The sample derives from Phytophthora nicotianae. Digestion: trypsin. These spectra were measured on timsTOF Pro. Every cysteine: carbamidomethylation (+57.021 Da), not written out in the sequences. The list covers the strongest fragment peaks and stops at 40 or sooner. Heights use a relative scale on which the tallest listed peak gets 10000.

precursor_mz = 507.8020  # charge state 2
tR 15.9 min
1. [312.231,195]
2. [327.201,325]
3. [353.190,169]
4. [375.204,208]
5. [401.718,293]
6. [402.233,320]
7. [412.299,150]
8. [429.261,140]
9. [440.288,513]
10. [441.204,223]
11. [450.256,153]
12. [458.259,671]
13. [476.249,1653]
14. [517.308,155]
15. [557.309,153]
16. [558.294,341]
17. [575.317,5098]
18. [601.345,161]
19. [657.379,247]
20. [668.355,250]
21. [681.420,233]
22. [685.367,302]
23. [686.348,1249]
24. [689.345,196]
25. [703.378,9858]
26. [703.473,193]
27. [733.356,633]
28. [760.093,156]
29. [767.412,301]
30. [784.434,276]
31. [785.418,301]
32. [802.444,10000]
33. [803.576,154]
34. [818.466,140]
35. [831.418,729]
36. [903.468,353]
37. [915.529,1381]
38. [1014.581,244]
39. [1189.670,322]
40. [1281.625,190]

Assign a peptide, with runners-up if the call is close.
VLVQVTEAR
How sure: 99%

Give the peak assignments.
802.44 (y_7+), 703.38 (y_6+), 575.32 (y_5+), 476.25 (y_4+), 915.53 (y_8+), 686.35 (y_6-NH3+), 440.29 (b_4+), 558.29 (y_5-NH3+), 327.20 (VQV internal), 685.37 (y_6-H2O+), 785.42 (y_7-NH3+), 784.43 (y_7-H2O+), 375.20 (y_3+), 312.23 (b_3+), 557.31 (y_5-H2O+)

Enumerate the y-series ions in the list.
y3, y4, y5, y6, y7 and y8.